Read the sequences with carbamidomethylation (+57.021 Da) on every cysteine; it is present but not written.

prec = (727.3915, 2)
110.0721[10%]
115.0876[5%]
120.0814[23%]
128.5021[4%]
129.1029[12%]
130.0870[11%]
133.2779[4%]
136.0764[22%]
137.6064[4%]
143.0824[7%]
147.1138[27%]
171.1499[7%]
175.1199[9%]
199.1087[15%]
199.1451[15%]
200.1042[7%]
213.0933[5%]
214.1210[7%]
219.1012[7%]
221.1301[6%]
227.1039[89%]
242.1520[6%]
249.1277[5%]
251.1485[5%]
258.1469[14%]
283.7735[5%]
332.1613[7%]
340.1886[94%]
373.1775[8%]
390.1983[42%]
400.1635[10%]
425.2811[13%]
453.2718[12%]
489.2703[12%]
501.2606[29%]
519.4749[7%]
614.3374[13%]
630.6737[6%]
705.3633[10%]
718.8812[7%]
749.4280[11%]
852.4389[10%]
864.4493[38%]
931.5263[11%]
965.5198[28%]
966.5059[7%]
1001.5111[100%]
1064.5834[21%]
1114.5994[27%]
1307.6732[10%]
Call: PELIHDFLVNEK, 99%
PTMs: none; Molecular formula: C67H104N16O20; Calculated mass: 1452.7613 Da; Matched intensity: 81%; Source protein: Coatomer subunit beta (COPB1, P53618); Residues: 174-185; Taxon: Homo sapiens; Measured neutral mass: 1452.768 Da
Peak identities: y1 at 147.1138 | y3 at 390.1983 | y4 at 489.2703 | y6 at 749.4280 | y7 at 864.4493 | y8 at 1001.5111 | y8 2+ at 501.2606 | y9 at 1114.5994 | y10 2+ at 614.3374 | b2 at 227.1039 | b3 at 340.1886 | b4 at 453.2718 | b6 at 705.3633 | b7 at 852.4389 | b8 at 965.5198 | b9 at 1064.5834 | b11 at 1307.6732 | y1-H2O at 129.1029 | y1-NH3 at 130.0870 | y2-H2O at 258.1469 | y3-NH3 at 373.1775 | a2 at 199.1087 | a4 at 425.2811 | p-NH3 2+ at 718.8812 | internal VN at 214.1210 | internal HDF at 400.1635 | immonium H at 110.0721 | immonium F at 120.0814

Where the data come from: Species sampled: Homo sapiens. MS2 fragmentation method: HCD.